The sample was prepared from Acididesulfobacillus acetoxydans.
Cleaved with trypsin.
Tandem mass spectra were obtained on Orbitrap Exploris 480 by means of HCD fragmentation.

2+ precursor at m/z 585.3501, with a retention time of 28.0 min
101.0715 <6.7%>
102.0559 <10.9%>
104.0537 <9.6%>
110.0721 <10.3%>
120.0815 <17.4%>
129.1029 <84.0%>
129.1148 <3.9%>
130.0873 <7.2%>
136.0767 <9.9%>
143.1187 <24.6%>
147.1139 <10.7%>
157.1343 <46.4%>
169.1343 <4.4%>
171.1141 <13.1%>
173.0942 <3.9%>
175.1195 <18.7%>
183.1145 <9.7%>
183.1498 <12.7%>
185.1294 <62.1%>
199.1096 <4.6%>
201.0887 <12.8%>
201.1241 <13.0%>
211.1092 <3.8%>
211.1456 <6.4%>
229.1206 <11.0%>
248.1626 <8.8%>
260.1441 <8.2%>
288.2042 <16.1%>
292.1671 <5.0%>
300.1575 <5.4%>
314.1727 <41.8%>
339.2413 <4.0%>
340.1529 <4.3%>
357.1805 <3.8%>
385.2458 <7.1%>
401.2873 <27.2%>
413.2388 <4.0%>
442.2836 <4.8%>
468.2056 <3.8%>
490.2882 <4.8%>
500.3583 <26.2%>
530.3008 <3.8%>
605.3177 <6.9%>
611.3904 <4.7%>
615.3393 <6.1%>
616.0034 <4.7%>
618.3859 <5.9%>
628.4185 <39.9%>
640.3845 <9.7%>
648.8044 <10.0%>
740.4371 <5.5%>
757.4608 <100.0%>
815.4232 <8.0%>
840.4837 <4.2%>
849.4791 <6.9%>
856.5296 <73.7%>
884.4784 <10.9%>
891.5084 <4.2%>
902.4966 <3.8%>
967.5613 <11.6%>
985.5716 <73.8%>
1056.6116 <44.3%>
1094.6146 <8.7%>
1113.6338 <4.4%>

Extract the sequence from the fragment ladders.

With a charge of 2+, the precursor at m/z 585.3501 amounts to 1168.686 Da as a neutral molecule.

y ladder, read from the C-terminal end, beginning with water plus a proton (19.018):
y1 175.1195: +156.1017 = R
y2 288.2042: +113.0847 = L/I
y3 401.2873: +113.0831 = L/I
y4 500.3583: +99.0710 = V
y5 628.4185: +128.0602 = Q
y6 757.4608: +129.0423 = E
y7 856.5296: +99.0688 = V
y8 985.5716: +129.0420 = E
y9 1056.6116: +71.0400 = A
Remainder from the last y ion to MH+: 113.08 = L/I

b series read N-terminus first; origin at a proton (1.007):
b2 185.1294: +184.1221 = a gap (could be A + L/I, in either order)
b3 314.1727: +129.0433 = E
b4 413.2388: +99.0661 = V

The peptide in the match is LAEVEQVLLR, at 1168.682 Da by calculation. The steps do not tell L from I, so the letters chosen there are not shown by the ladders.

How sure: secure
Labelled peaks: 175.12 y1, 288.20 y2, 401.29 y3, 500.36 y4, 628.42 y5, 757.46 y6, 856.53 y7, 985.57 y8, 1056.61 y9, 185.13 b2, 314.17 b3, 413.24 b4, 611.39 y5-NH3, 740.44 y6-NH3, 967.56 y8-H2O, 157.13 a2, 385.25 a4, 173.09 int(AE-CO), 201.09 int(AE), 201.12 int(EV-CO), 211.11 int(EV-H2O), 229.12 int(EV), 300.16 int(AEV), 357.18 int(VEQ), 101.07 Q immonium, 102.06 E immonium, 129.11 R immonium